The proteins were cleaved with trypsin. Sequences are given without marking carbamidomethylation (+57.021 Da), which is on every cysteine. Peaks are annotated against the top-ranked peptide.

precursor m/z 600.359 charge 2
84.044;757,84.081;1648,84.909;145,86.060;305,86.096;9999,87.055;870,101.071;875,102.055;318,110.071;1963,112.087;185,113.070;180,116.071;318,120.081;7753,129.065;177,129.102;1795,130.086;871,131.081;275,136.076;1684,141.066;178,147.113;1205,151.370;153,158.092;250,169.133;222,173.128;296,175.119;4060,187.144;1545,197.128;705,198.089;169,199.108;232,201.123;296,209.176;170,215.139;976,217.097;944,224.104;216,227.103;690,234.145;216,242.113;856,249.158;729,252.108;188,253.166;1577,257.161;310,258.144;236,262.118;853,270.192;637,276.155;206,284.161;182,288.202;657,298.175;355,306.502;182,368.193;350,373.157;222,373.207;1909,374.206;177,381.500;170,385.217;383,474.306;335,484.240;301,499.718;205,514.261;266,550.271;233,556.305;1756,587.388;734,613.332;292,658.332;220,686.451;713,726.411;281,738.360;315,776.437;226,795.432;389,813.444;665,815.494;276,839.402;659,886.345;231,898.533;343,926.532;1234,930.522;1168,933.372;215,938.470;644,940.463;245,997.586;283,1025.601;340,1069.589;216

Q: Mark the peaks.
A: 84.044 = immonium E-H2O, 86.096 = immonium L/I, 102.055 = immonium E, 112.087 = immonium R-NH3, 158.092 = y1-NH3, 175.119 = y1, 253.166 = b2-NH3, 257.161 = y2-NH3, 270.192 = b2, 368.193 = b3-NH3, 385.217 = b3, 474.306 = y4, 514.261 = b4, 587.388 = y5, 613.332 = b5, 686.451 = y6, 726.411 = b6, 795.432 = b7-H2O, 813.444 = b7, 815.494 = y7, 898.533 = a8, 926.532 = b8, 930.522 = y8, 1025.601 = b9, 1069.589 = y9-NH3

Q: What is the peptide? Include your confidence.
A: LRDEVLSLVR
Assignment confidence: 99%

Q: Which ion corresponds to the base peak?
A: The peak at m/z 86.096 is the ion immonium L/I, which here means the immonium ion of leucine or isoleucine.

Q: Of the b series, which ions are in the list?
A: b2, b3, b4, b5, b6, b7, b8 and b9.